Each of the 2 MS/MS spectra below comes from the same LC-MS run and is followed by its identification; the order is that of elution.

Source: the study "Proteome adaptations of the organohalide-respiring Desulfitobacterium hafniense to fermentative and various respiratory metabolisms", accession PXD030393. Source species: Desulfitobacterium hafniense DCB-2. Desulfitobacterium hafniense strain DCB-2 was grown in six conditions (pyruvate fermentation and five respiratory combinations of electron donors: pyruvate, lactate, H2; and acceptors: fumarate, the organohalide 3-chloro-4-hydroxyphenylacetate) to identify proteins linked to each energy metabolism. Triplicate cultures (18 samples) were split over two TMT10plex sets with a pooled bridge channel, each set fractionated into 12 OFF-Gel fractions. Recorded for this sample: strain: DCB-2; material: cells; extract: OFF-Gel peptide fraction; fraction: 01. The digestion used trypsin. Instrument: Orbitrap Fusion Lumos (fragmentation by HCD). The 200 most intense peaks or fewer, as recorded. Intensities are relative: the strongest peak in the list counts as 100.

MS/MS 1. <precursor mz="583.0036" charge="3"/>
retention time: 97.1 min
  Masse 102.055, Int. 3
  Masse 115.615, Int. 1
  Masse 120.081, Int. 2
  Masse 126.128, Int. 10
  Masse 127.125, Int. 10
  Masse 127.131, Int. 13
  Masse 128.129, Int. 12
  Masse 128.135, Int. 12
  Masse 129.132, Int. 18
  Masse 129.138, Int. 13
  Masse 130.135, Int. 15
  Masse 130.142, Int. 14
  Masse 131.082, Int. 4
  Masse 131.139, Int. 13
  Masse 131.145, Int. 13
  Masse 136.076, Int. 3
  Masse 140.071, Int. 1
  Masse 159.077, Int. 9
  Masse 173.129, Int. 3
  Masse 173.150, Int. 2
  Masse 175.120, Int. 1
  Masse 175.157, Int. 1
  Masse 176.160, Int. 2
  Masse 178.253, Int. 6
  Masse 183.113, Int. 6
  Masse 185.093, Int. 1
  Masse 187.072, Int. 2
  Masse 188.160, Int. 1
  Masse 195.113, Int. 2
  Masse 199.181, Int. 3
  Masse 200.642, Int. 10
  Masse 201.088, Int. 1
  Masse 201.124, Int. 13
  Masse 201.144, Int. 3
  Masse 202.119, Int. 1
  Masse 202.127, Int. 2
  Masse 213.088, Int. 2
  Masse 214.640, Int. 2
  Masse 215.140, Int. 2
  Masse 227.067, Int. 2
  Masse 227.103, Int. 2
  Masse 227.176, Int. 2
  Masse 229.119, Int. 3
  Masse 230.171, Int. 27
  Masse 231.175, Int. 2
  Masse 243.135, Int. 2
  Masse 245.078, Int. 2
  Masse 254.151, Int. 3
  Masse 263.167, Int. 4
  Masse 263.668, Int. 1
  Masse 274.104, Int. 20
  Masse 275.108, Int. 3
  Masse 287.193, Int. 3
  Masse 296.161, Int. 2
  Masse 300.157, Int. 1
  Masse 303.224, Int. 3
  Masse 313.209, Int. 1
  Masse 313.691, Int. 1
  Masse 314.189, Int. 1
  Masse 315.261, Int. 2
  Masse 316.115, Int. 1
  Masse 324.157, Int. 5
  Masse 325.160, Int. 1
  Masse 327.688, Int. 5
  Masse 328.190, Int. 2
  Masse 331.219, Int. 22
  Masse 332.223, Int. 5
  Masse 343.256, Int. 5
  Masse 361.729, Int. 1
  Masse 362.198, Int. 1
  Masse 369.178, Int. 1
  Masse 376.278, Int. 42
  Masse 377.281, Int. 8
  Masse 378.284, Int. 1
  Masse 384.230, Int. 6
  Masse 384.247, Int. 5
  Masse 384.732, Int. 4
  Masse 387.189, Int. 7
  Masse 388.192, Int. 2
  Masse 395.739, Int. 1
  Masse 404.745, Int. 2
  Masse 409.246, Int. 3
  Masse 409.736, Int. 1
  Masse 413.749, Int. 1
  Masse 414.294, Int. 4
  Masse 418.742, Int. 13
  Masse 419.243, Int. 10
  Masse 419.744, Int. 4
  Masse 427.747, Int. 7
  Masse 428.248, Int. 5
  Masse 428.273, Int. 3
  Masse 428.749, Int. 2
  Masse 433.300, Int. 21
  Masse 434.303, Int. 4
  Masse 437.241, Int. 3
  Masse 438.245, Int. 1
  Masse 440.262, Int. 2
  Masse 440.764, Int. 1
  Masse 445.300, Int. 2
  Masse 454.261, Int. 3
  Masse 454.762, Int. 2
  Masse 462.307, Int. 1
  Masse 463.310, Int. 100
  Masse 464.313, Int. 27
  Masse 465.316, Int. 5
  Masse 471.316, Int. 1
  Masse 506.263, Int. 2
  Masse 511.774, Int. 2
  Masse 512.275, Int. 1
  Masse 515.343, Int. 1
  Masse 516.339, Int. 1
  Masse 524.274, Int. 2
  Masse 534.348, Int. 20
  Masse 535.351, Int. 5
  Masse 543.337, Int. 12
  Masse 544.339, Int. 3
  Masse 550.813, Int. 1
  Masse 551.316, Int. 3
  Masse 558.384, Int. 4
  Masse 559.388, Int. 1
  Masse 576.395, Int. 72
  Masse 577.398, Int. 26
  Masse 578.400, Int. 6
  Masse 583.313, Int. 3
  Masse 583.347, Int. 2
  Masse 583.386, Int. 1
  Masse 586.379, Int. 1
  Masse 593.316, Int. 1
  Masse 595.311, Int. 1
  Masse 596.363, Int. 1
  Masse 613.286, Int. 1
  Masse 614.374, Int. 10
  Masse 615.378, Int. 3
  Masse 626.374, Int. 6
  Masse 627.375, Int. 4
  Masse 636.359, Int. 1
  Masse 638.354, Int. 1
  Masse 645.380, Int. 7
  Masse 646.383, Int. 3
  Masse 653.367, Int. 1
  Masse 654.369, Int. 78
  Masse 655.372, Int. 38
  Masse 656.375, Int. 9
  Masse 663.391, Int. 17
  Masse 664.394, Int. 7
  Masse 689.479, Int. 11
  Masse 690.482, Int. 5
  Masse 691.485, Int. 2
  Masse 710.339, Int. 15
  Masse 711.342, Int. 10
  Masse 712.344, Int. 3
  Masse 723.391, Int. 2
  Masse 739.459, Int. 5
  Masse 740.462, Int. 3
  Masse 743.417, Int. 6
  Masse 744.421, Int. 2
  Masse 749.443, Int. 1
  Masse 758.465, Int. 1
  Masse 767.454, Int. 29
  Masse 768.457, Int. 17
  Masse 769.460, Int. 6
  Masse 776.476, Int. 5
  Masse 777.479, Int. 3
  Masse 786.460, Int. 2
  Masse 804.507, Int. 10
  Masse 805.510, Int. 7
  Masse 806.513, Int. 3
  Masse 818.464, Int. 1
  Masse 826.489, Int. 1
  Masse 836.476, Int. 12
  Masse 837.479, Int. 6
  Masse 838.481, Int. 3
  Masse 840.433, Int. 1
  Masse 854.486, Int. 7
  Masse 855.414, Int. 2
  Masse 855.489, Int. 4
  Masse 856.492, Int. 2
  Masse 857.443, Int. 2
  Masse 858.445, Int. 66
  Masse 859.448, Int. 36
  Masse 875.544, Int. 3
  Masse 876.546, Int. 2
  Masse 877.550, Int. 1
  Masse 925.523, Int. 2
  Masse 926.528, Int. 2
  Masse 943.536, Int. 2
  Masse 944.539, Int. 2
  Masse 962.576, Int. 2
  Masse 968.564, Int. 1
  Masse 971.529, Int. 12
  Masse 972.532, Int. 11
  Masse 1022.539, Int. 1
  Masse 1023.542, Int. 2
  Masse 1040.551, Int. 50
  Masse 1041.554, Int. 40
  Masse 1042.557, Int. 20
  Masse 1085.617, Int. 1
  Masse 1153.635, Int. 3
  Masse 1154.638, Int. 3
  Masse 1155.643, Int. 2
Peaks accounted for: 376.278 y1; 433.300 y2; 534.348 y3; 663.391 y4; 776.476 y5; 343.256 b1; 414.294 b2; 543.337 b3; 614.374 b4; 743.417 b5; 858.445 b6; 971.529 b7; 516.339 y3-H2O; 645.380 y4-H2O; 758.465 y5-H2O; 596.363 b4-H2O; 840.433 b6-H2O; 315.261 a1; 515.343 a3; 586.379 a4; 943.536 a7; 316.115 internal AED; 102.055 immonium E; 230.171 cleaved tag; 126.128 tag reporter; 127.125 tag reporter; 127.131 tag reporter; 128.129 tag reporter; 128.135 tag reporter; 129.132 tag reporter; 129.138 tag reporter; 130.135 tag reporter; 130.142 tag reporter; 131.139 tag reporter; 131.145 tag reporter; 231.175 cleaved tag 13C; 377.281 y1 13C; 378.284 y1 13C2; 434.303 y2 13C; 535.351 y3 13C; 544.339 b3 13C; 615.378 b4 13C; 646.383 y4-H2O 13C; 664.394 y4 13C; 744.421 b5 13C; 777.479 y5 13C; 859.448 b6 13C; 944.539 a7 13C; 972.532 b7 13C
Top candidate: [TMT6plex]-LAEAEDIIETGK[TMT6plex], probability 99%
Precursor mass error: +4.2 ppm; Backbone bonds with an ion: 11 of 11; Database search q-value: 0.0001; Taxon: Desulfitobacterium hafniense

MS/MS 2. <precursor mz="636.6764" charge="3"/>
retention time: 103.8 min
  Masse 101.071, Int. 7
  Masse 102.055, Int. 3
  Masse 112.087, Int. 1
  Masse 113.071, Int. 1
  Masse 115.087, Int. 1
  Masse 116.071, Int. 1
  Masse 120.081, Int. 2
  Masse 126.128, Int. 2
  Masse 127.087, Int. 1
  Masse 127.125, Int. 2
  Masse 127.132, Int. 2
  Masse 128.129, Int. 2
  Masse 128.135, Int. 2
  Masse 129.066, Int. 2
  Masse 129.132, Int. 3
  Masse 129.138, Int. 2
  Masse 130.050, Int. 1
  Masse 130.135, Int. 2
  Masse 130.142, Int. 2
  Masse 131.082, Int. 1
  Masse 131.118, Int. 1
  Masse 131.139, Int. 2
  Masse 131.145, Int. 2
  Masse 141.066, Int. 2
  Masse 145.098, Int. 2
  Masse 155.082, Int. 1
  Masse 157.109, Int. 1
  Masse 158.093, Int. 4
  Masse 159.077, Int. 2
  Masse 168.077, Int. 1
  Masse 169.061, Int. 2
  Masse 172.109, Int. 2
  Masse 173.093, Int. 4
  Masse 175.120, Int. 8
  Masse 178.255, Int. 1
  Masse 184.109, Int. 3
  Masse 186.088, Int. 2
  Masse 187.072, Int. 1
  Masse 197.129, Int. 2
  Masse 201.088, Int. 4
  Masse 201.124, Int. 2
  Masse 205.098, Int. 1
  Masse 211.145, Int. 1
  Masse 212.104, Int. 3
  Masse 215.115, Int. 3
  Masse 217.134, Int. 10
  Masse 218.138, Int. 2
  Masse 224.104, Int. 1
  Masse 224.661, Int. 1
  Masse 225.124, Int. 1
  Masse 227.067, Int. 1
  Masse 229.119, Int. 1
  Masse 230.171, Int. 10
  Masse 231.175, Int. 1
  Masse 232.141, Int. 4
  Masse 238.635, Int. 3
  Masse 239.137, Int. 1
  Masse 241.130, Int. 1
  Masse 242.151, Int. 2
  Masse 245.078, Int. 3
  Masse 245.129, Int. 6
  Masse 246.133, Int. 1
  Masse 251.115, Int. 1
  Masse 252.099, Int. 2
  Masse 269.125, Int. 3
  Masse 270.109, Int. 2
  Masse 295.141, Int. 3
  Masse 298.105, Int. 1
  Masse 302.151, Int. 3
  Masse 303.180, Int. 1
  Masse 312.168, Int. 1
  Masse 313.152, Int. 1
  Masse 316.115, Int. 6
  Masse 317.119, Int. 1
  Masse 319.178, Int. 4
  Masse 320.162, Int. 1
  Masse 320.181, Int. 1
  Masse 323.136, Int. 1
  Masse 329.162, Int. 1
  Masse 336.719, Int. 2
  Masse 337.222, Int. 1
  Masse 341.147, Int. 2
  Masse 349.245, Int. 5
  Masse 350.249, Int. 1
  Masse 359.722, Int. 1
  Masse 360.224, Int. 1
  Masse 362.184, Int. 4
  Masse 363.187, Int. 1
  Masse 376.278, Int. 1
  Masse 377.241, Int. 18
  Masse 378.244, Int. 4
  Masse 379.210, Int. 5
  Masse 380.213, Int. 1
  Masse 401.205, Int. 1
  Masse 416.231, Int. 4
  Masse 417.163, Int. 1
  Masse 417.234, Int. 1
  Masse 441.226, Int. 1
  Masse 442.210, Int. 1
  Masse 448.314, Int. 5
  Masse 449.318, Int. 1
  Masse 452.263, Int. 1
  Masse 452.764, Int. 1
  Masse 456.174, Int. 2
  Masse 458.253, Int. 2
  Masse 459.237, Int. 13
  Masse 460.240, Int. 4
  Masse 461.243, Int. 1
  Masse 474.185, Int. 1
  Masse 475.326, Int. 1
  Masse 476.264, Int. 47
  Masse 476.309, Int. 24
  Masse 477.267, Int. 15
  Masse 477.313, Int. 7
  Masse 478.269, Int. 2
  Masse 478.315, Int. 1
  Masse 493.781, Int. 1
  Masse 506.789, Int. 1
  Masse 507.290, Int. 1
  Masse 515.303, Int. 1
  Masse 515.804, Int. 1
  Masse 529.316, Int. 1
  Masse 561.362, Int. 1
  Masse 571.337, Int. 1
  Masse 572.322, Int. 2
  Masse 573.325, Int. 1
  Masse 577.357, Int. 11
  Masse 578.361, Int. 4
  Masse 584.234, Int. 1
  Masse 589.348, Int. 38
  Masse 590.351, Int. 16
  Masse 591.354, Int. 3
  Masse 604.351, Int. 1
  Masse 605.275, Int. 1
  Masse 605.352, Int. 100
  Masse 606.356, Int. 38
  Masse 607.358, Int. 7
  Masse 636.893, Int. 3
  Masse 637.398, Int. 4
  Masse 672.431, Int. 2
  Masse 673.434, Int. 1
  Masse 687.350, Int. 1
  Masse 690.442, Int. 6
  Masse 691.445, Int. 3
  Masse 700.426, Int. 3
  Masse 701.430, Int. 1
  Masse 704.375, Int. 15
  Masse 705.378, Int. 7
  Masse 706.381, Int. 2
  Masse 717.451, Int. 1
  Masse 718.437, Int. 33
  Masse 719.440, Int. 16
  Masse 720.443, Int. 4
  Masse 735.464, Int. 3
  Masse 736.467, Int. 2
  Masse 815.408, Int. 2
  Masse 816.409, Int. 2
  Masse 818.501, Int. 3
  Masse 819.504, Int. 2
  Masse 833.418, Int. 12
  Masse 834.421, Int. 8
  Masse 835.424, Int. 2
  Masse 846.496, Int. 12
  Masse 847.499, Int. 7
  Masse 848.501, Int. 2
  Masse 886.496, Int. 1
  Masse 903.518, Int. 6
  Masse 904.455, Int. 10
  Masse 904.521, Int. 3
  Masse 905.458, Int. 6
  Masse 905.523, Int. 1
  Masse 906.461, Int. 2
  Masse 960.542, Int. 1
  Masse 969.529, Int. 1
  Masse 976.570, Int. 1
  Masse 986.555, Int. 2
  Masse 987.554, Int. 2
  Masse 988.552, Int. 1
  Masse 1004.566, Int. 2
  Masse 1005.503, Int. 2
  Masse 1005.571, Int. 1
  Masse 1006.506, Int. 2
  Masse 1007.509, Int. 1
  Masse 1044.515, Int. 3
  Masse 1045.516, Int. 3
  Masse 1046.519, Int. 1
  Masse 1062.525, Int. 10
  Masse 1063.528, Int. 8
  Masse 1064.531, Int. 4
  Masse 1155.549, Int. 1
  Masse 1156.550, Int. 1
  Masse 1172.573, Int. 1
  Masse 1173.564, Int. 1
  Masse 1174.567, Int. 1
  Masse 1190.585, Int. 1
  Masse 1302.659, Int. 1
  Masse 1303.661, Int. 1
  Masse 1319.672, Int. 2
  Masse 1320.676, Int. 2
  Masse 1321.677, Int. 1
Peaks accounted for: 175.120 y1; 232.141 y2; 379.210 y3; 476.264 y4; 238.635 y4++; 589.348 y5; 704.375 y6; 833.418 y7; 904.455 y8; 1005.503 y9; 1062.525 y10; 1190.585 y11; 377.241 b1; 476.309 b2; 605.352 b3; 718.437 b4; 846.496 b5; 903.518 b6; 1004.566 b7; 1319.672 b10; 157.109 y1-H2O; 158.093 y1-NH3; 215.115 y2-NH3; 362.184 y3-NH3; 458.253 y4-H2O; 459.237 y4-NH3; 572.322 y5-NH3; 687.350 y6-NH3; 815.408 y7-H2O; 1044.515 y10-H2O; 1172.573 y11-H2O; 1173.564 y11-NH3; 700.426 b4-H2O; 886.496 b6-NH3; 986.555 b7-H2O; 349.245 a1; 448.314 a2; 577.357 a3; 690.442 a4; 818.501 a5; 976.570 a7; 131.082 internal GT-CO; 141.066 internal GT-H2O; 145.098 internal TA-CO; 155.082 internal TA-H2O; 159.077 internal GT; 173.093 internal TA; 186.088 internal QG; 201.088 internal AE; 201.124 internal VE-CO; 205.098 internal FG; 211.145 internal IP; 217.134 internal PF-CO; 227.067 internal ED-H2O; 229.119 internal VE; 242.151 internal IQ; 245.078 internal ED; 245.129 internal PF; 298.105 internal AED-H2O; 302.151 internal PFG; 316.115 internal AED; 417.163 internal TAED; 101.071 immonium Q; 102.055 immonium E; 112.087 immonium R-NH3; 120.081 immonium F; 230.171 cleaved tag; 126.128 tag reporter; 127.125 tag reporter; 127.132 tag reporter; 128.129 tag reporter; 128.135 tag reporter; 129.132 tag reporter; 129.138 tag reporter; 130.135 tag reporter; 130.142 tag reporter; 131.139 tag reporter; 131.145 tag reporter; 218.138 internal PF-CO 13C; 231.175 cleaved tag 13C; 239.137 y4++ 13C; 246.133 internal PF 13C; 317.119 internal AED 13C; 350.249 a1 13C; 363.187 y3-NH3 13C; 378.244 b1 13C; 380.213 y3 13C; 449.318 a2 13C; 460.240 y4-NH3 13C; 461.243 y4-NH3 13C2; 477.267 y4 13C; 477.313 b2 13C; 478.269 y4 13C2; 478.315 b2 13C2; 573.325 y5-NH3 13C; 578.361 a3 13C; 590.351 y5 13C; 591.354 y5 13C2; 606.356 b3 13C; 607.358 b3 13C2; 691.445 a4 13C; 701.430 b4-H2O 13C; 705.378 y6 13C; 706.381 y6 13C2; 719.440 b4 13C; 720.443 b4 13C2; 816.409 y7-H2O 13C; 819.504 a5 13C; 834.421 y7 13C; 835.424 y7 13C2; 847.499 b5 13C; 848.501 b5 13C2; 904.521 b6 13C; 905.458 y8 13C; 905.523 b6 13C2; 906.461 y8 13C2; 987.554 b7-H2O 13C; 988.552 b7-H2O 13C2; 1005.571 b7 13C; 1006.506 y9 13C; 1007.509 y9 13C2; 1045.516 y10-H2O 13C; 1046.519 y10-H2O 13C2; 1063.528 y10 13C; 1064.531 y10 13C2; 1174.567 y11-NH3 13C; 1320.676 b10 13C; 1321.677 b10 13C2
Top candidate: [TMT6plex]-FVEIQGTAEDIPFGR, probability 99%
Precursor mass error: +4.3 ppm; Backbone bonds with an ion: 14 of 14; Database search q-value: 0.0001; Taxon: Desulfitobacterium hafniense